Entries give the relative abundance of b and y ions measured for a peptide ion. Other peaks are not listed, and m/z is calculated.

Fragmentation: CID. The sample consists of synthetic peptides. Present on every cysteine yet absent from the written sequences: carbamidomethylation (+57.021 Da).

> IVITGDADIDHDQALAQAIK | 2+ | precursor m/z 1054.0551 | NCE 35
326.244, 2% b3 / 331.234, 6% y3 /
427.292, 4% b4 / 459.293, 12% y4 /
484.313, 3% b5 / 530.330, 25% y5 /
547.801, 3% y10^2+ / 599.340, 11% b6 /
605.315, 2% y11^2+ / 643.414, 20% y6 /
661.857, 8% y12^2+ / 670.377, 7% b7 /
697.333, 3% b13^2+ / 714.451, 16% y7 /
719.370, 3% y13^2+ / 732.852, 19% b14^2+ /
754.889, 49% y14^2+ / 785.404, 29% b8 /
789.394, 8% b15^2+ / 812.402, 14% y15^2+ /
824.912, 14% b16^2+ / 840.913, 36% y16^2+ /
842.509, 35% y8 / 888.942, 12% b17^2+ /
891.437, 100% y17^2+ / 898.488, 13% b9 /
924.460, 66% b18^2+ / 947.979, 70% y18^2+ /
957.536, 35% y9 / 981.002, 7% b19^2+ /
997.513, 16% y19^2+ / 1013.515, 17% b10 /
1094.595, 69% y10 / 1150.574, 25% b11 /
1209.622, 86% y11 / 1265.601, 46% b12 /
1322.706, 56% y12 / 1393.659, 16% b13 /
1437.733, 37% y13 / 1464.697, 23% b14 /
1508.770, 39% y14 / 1577.781, 36% b15 /
1623.797, 9% y15 / 1648.818, 24% b16 /
1680.819, 18% y16 / 1776.876, 15% b17 /
1781.866, 13% y17 / 1847.913, 10% b18 /
1894.950, 2% y18 / 1960.997, 4% b19

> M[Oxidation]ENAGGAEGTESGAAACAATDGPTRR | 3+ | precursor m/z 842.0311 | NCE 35
277.085, 3% b2 / 293.675, 8% y5^2+ /
391.128, 5% b3 / 462.165, 9% b4 /
519.187, 3% b5 / 552.764, 1% y10^2+ /
576.208, 1% b6 / 586.342, 11% y5 /
588.283, 2% y11^2+ / 623.802, 2% y12^2+ /
647.245, 2% b7 / 687.831, 4% y14^2+ /
701.369, 3% y6 / 731.347, 6% y15^2+ /
776.288, 5% b8 / 795.868, 8% y16^2+ /
833.309, 4% b9 / 874.903, 42% y18^2+ /
939.424, 39% y19^2+ / 974.943, 18% y20^2+ /
1003.453, 36% y21^2+ / 1031.964, 100% y22^2+ /
1067.483, 51% y23^2+ / 1124.504, 42% y24^2+ /
1189.025, 3% y25^2+ / 1420.564, 2% b16 /
1938.744, 2% b21

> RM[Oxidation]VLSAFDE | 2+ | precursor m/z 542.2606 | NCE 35
263.087, 70% y2 / 304.144, 3% b2 /
337.686, 2% b6^2+ / 403.212, 14% b3 /
410.156, 27% y3 / 411.221, 17% b7^2+ /
468.734, 48% b8^2+ / 481.193, 17% y4 /
516.296, 44% b4 / 568.225, 26% y5 /
603.328, 24% b5 / 674.365, 52% b6 /
681.309, 8% y6 / 780.377, 3% y7 /
821.434, 100% b7 / 927.413, 2% y8 /
936.461, 45% b8

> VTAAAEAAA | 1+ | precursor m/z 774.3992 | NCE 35
272.160, 2% b3 / 343.198, 2% b4 /
414.235, 6% b5 / 432.209, 2% y5 /
503.246, 2% y6 / 543.277, 13% b6 /
574.283, 3% y7 / 614.314, 47% b7 /
685.352, 100% b8

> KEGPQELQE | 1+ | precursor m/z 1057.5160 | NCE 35
389.203, 1% y3 / 412.219, 12% b4 /
518.246, 2% y4 / 540.278, 9% b5 /
646.304, 1% y5 / 669.320, 39% b6 /
743.357, 26% y6 / 782.404, 96% b7 /
800.378, 49% y7 / 910.463, 100% b8 /
929.421, 22% y8

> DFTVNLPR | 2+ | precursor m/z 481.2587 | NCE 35
175.119, 6% y1 / 263.103, 30% b2 /
272.172, 45% y2 / 350.211, 12% y6^2+ /
364.150, 24% b3 / 385.256, 15% y3 /
463.219, 30% b4 / 499.299, 73% y4 /
577.262, 6% b5 / 598.367, 39% y5 /
690.346, 24% b6 / 699.415, 100% y6

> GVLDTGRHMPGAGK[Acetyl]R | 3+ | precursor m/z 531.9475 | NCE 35
157.097, 1% b2 / 175.119, 1% y1 /
270.181, 2% b3 / 314.182, 50% y6^2+ /
379.703, 7% y7^2+ / 385.208, 4% b4 /
402.246, 4% y3 / 418.722, 31% b8^2+ /
448.232, 2% y8^2+ / 473.283, 4% y4 /
484.243, 82% b9^2+ / 486.256, 4% b5 /
526.283, 12% y9^2+ / 554.793, 9% y10^2+ /
561.280, 2% b11^2+ / 596.798, 3% b12^2+ /
605.317, 22% y11^2+ / 627.357, 100% y6 /
662.831, 29% y12^2+ / 699.378, 2% b7 /
710.362, 5% b14^2+ / 719.373, 48% y13^2+ /
758.398, 4% y7 / 768.907, 4% y14^2+ /
836.437, 17% b8 / 967.478, 23% b9

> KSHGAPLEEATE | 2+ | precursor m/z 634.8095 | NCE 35
216.134, 2% b2 / 249.108, 11% y2 /
320.145, 2% y3 / 353.193, 6% b3 /
410.215, 3% b4 / 449.188, 3% y4 /
475.241, 6% b9^2+ / 481.252, 27% b5 /
510.759, 33% b10^2+ / 561.283, 100% b11^2+ /
570.762, 2% y11^2+ / 578.305, 3% b6 /
691.389, 8% b7 / 788.367, 35% y7 /
820.431, 14% b8 / 859.404, 2% y8 /
916.426, 6% y9 / 949.474, 14% b9 /
1020.511, 29% b10 / 1053.485, 6% y10 /
1121.559, 3% b11 / 1140.517, 2% y11

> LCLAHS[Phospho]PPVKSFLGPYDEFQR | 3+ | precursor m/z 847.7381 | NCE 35
274.122, 8% b2 / 381.654, 1% b6^2+ /
387.206, 8% b3 / 429.193, 2% y6^2+ /
430.180, 3% b7^2+ / 450.246, 7% y3 /
458.243, 6% b4 / 477.719, 9% y7^2+ /
478.707, 4% b8^2+ / 506.230, 5% y8^2+ /
528.241, 3% b9^2+ / 562.772, 4% y9^2+ /
579.289, 31% y4 / 592.288, 6% b10^2+ /
595.302, 14% b5 / 636.306, 7% y10^2+ /
679.822, 4% y11^2+ / 694.315, 9% y5 /
709.339, 16% b12^2+ / 743.870, 14% y12^2+ /
762.300, 24% b6 / 765.881, 21% b13^2+ /
793.404, 3% y13^2+ / 794.391, 24% b14^2+ /
857.379, 4% y6 / 859.353, 4% b7 /
890.457, 100% y15^2+ / 924.449, 4% b16^2+ /
954.432, 50% y7 / 956.406, 12% b8 /
973.956, 8% y16^2+ / 981.963, 16% b17^2+ /
1011.453, 100% y8 / 1042.485, 14% y17^2+ /
1046.484, 5% b18^2+ / 1055.474, 27% b9 /
1078.004, 6% y18^2+ / 1120.018, 2% b19^2+ /
1124.537, 30% y9 / 1134.546, 22% y19^2+ /
1183.569, 7% b10 / 1214.561, 1% y20^2+ /
1271.605, 10% y10 / 1358.638, 12% y11 /
1486.733, 1% y12 / 1587.775, 1% b14 /
1779.906, 2% y15

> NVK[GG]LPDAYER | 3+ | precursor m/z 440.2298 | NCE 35
214.119, 9% b2 / 228.632, 1% b3^2+ /
269.635, 2% y4^2+ / 285.174, 2% b4^2+ /
304.162, 4% y2 / 375.674, 12% y6^2+ /
391.214, 2% b6^2+ / 426.732, 2% b7^2+ /
432.217, 5% y7^2+ / 456.257, 3% b3 /
467.225, 5% y3 / 538.262, 3% y4 /
553.285, 100% y8^2+ / 569.341, 4% b4 /
602.820, 16% y9^2+ / 653.289, 2% y5 /
750.342, 4% y6

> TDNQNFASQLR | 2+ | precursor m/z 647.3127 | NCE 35
217.082, 4% b2 / 287.669, 6% y5^2+ /
288.203, 28% y2 / 331.125, 6% b3 /
361.203, 1% y6^2+ / 416.262, 27% y3 /
418.225, 3% y7^2+ / 459.183, 16% b4 /
482.254, 8% y8^2+ / 503.294, 82% y4 /
539.275, 69% y9^2+ / 573.226, 17% b5 /
574.331, 100% y5 / 596.789, 10% y10^2+ /
720.295, 23% b6 / 721.399, 57% y6 /
791.332, 13% b7 / 835.442, 56% y7 /
878.364, 6% b8 / 963.501, 14% y8 /
1006.422, 20% b9 / 1077.544, 7% y9 /
1119.506, 13% b10

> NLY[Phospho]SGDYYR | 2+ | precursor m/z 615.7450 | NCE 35
228.134, 17% b2 / 338.182, 8% y2 /
471.164, 18% b3 / 501.246, 19% y3 /
502.181, 4% y7^2+ / 558.196, 5% b4 /
558.724, 23% y8^2+ / 673.294, 14% y5 /
730.244, 6% b6 / 760.326, 55% y6 /
893.308, 3% b7 / 1003.356, 100% y7 /
1056.371, 3% b8

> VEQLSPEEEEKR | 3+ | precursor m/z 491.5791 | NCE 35
229.118, 16% b2 / 303.214, 2% y2 /
345.674, 1% y5^2+ / 357.177, 6% b3 /
410.196, 10% y6^2+ / 458.722, 14% y7^2+ /
470.261, 5% b4 / 502.238, 15% y8^2+ /
557.293, 1% b5 / 558.780, 34% y9^2+ /
622.810, 100% y10^2+ / 687.331, 20% y11^2+

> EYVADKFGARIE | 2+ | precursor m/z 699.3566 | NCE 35
261.145, 4% y2 / 293.113, 27% b2 /
346.690, 4% y6^2+ / 392.182, 15% b3 /
410.737, 17% y7^2+ / 417.246, 19% y3 /
427.208, 2% b7^2+ / 463.219, 8% b4 /
468.251, 10% y8^2+ / 488.283, 19% y4 /
491.237, 2% b9^2+ / 503.769, 31% y9^2+ /
545.304, 100% y5 / 553.304, 69% y10^2+ /
569.288, 54% b10^2+ / 578.246, 19% b5 /
625.830, 85% b11^2+ / 634.835, 58% y11^2+ /
692.373, 71% y6 / 706.341, 2% b6 /
820.468, 98% y7 / 853.409, 21% b7 /
910.430, 17% b8 / 935.495, 56% y8 /
981.468, 6% b9 / 1006.532, 75% y9 /
1105.600, 23% y10 / 1137.569, 6% b10 /
1250.653, 4% b11